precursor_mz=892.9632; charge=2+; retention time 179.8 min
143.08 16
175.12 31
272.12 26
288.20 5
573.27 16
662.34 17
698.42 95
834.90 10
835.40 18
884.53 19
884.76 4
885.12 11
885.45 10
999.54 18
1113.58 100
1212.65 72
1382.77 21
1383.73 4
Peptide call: AAEMGLVNDSVPLAELR
ID confidence: 0.99
Other possibilities: nothing close
PTMs: none
Elemental formula: C76H129N21O26S
Calculated monoisotopic mass: 1783.9138 Da
Precursor error: -1.1 ppm
Matched intensity: 85%
Backbone bonds with an ion: 10 of 16
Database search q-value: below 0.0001
Source protein: Hydroxycinnamoyl-CoA hydratase-lyase (PP_3358, Q88HJ8)
Protein positions: 182-198
Taxon: Pseudomonas putida
Residues the ladder does not order: G5-L6, S10-V11, P12-E15
Ions assigned: b2 (143.08) | y1 (175.12) | b3 (272.12) | y2 (288.20) | b6 (573.27) | y6 (698.42) | y8 (884.53) | y9 (999.54) | y10 (1113.58) | y11 (1212.65) | y13 (1382.77)

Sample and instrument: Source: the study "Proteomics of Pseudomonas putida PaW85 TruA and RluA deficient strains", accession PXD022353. Origin (species): Pseudomonas putida KT2440. Conditions of this sample: strain: PaW85 (KT2440 isogenic); material: whole cells; genotype: wild type; medium: M9 glucose + casamino acids; time: mid-log phase. Cleavage enzyme: trypsin. Spectrometer: LTQ Orbitrap XL.